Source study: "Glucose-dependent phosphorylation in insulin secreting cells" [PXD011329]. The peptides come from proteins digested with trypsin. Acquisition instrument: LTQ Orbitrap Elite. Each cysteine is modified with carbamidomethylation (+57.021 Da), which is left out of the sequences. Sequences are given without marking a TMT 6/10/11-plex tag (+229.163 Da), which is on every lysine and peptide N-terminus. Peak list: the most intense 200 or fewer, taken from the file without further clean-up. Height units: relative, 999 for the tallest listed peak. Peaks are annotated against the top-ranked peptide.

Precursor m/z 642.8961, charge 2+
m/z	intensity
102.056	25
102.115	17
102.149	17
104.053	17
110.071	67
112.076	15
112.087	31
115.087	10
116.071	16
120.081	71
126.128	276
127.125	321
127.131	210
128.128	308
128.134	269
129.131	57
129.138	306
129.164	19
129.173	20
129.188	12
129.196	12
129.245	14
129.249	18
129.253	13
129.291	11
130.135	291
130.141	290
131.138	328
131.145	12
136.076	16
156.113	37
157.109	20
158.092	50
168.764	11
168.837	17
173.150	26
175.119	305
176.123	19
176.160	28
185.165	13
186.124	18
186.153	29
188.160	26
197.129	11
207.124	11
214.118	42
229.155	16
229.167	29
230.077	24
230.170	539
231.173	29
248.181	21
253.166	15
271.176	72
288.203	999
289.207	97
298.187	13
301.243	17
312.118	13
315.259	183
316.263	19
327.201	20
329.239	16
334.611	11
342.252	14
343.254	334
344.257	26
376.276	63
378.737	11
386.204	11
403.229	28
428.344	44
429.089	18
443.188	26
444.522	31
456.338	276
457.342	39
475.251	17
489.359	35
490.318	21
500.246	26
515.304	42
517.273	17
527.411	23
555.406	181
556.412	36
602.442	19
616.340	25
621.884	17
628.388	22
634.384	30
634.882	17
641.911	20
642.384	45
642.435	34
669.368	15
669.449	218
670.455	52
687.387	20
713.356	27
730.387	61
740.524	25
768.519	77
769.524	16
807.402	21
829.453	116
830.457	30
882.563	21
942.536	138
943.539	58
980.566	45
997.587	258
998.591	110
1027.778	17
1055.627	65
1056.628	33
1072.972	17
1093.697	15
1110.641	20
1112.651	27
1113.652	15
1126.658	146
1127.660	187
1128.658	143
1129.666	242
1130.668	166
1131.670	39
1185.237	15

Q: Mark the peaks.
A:
112.09 → immonium R-NH3
126.13 → reporter
127.13 → reporter
127.13 → reporter
128.13 → reporter
128.13 → reporter
129.13 → reporter
129.14 → reporter
130.14 → reporter
130.14 → reporter
131.14 → reporter
131.15 → reporter
157.11 → y1-H2O
158.09 → y1-NH3
175.12 → y1
176.12 → y1+i
186.12 → int. VN-CO
214.12 → int. VN
230.08 → int. ND
230.17 → intact tag
231.17 → intact tag+i
271.18 → y2-NH3
288.20 → y2
289.21 → y2+i
315.26 → a1
316.26 → a1+i
327.20 → int. IVN
343.25 → b1
344.26 → b1+i
386.20 → y3-NH3
403.23 → y3
428.34 → a2
443.19 → int. NVND
456.34 → b2
457.34 → b2+i
500.25 → y4-NH3
517.27 → y4
527.41 → a3
555.41 → b3
556.41 → b3+i
616.34 → y5
634.38 → precursor-NH3²⁺
634.88 → precursor-NH3²⁺+i
669.45 → b4
670.46 → b4+i
713.36 → y6-NH3
730.39 → y6
740.52 → a5
768.52 → b5
769.52 → b5+i
829.45 → y7
830.46 → y7+i
882.56 → b6
942.54 → y8
943.54 → y8+i
980.57 → b7-NH3
997.59 → b7
998.59 → b7+i

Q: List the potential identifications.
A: LIVNVNDLR
Match probability: 99%

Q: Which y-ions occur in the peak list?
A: y1, y2, y3, y4, y5, y6, y7 and y8.